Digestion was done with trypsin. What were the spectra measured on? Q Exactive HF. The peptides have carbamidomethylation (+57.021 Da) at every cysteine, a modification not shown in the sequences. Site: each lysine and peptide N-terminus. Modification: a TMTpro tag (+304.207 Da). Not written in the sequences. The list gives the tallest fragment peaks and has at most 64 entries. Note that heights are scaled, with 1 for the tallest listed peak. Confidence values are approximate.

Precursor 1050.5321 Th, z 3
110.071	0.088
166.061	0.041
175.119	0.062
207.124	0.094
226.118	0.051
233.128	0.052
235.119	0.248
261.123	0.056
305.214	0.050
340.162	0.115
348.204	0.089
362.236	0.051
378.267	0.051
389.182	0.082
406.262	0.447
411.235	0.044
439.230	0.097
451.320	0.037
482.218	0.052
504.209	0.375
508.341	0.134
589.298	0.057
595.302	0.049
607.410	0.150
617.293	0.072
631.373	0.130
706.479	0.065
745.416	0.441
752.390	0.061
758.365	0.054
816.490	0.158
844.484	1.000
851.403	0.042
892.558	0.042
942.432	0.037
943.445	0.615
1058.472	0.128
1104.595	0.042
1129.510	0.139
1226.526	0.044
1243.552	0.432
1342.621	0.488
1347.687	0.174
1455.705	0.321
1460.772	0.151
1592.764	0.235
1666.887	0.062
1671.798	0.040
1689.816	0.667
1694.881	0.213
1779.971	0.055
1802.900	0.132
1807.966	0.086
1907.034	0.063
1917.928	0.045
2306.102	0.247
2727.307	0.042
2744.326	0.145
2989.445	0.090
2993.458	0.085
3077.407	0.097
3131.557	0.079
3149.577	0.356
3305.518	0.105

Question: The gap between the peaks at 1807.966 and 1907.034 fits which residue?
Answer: The spacing of 99.068 matches valine (V), whose residue mass is 99.068.

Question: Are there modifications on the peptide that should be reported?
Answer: No, none to report.

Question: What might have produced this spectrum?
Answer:
* TPQNVPYQDLPHLVNADGQYLFCR (99%)

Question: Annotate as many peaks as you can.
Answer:
110.071: H immonium
175.119: y1
207.124: int(PH-CO)
226.118: int(PQ)
233.128: int(PY-CO)
235.119: int(PH)
261.123: int(PY)
305.214: whole tag
340.162: int(PQN)
348.204: int(LPH)
378.267: a1
389.182: int(PYQ)
406.262: b1
439.230: int(PQNV)
482.218: y3
504.209: int(PYQD)
595.302: y4
617.293: int(PYQDL)
631.373: b3
745.416: b4
758.365: y5
816.490: a5
844.484: b5
943.445: y7
1058.472: y8
1104.595: b7
1129.510: y9
1226.526: y10-NH3
1243.552: y10
1342.621: y11
1347.687: b9
1455.705: y12
1460.772: b10
1592.764: y13
1666.887: a12
1671.798: y14-H2O
1689.816: y14
1694.881: b12
1779.971: a13
1802.900: y15
1807.966: b13
1907.034: b14
1917.928: y16
2306.102: y19
2727.307: y23-NH3
2744.326: y23
3149.577: prec

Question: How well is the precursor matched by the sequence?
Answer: By calculation the m/z is 1050.5314, which means an error of +0.6 ppm.